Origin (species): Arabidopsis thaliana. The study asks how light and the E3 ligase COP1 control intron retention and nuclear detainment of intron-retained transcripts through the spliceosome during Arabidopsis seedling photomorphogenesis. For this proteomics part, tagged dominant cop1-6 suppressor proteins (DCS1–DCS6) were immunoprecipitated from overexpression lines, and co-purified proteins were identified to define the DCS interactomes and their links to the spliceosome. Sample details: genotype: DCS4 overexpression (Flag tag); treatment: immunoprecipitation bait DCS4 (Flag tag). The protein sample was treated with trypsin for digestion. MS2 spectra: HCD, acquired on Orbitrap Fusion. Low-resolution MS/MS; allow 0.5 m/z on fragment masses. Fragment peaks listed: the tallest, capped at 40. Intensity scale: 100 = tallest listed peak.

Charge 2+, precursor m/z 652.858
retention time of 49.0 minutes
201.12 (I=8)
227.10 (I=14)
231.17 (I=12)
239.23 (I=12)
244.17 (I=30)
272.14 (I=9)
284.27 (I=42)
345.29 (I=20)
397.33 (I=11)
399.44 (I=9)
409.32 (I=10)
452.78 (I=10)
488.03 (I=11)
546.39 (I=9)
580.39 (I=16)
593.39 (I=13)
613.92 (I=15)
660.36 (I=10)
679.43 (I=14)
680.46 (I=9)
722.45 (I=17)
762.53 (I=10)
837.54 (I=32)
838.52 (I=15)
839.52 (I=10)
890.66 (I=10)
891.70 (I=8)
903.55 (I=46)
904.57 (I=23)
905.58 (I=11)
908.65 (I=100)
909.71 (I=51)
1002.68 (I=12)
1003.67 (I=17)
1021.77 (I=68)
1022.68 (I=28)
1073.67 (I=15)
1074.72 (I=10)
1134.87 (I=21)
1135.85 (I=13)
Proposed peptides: {"AVIIADETFTPK": 0.99}
Modifications: none
Molecular formula: C60H97N13O19
Share of listed intensity explained: 60%
Backbone bonds with an ion: 8 of 11
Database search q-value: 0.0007
Termini: one end was not made by the enzyme
Assigned peaks: y(8) = 908.65; y(9) = 1021.77; y(8) isotope = 909.71; b(3) = 284.27; y(7) = 837.54; y(2) = 244.17; y(9) isotope = 1022.68; y(10) = 1134.87; y(3) = 345.29; y(9)-H2O = 1003.67; y(6) = 722.45; y(7) isotope = 838.52; y(5) = 593.39; y(10) isotope = 1135.85; b(4) = 397.33